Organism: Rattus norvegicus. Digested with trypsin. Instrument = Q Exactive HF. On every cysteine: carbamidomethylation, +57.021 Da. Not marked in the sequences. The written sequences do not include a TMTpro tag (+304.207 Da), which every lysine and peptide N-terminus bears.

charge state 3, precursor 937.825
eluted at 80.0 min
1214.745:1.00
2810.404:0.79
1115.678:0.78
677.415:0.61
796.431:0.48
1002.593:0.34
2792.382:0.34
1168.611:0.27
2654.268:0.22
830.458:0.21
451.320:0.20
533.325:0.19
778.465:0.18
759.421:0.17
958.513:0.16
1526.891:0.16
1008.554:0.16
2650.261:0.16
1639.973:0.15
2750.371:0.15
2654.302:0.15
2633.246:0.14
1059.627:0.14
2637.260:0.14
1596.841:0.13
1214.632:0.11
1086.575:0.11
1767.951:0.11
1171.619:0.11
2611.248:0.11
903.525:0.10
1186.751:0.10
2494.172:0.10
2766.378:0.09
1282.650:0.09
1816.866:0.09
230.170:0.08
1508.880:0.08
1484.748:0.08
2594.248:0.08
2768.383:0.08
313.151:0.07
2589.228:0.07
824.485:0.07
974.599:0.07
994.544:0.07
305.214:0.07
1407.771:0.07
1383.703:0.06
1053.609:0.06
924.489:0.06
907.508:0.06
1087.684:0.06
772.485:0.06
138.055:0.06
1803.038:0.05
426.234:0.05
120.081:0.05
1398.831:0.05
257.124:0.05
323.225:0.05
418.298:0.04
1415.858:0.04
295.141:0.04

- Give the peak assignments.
  y7 796.431
y8 924.489
y10 1168.611
y11 1282.650
y12 1383.703
y13 1484.748
b1 418.298
b2 533.325
b4 759.421
b5 830.458
b6 958.513
b7 1086.575
b8 1214.632
internal TNP-H2O 295.141
internal TNP 313.151
imm. F 120.081
tag ion 305.214

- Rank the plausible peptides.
  1. LDPEAQQQLTTNPFQPGPEQLR	0.99

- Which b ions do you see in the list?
  b1, b2, b4, b5, b6, b7 and b8.

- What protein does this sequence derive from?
  Cell growth regulator with EF hand domain protein 1 (Cgref1, P97586), residues 30 to 51.

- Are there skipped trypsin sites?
  The peptide contains none.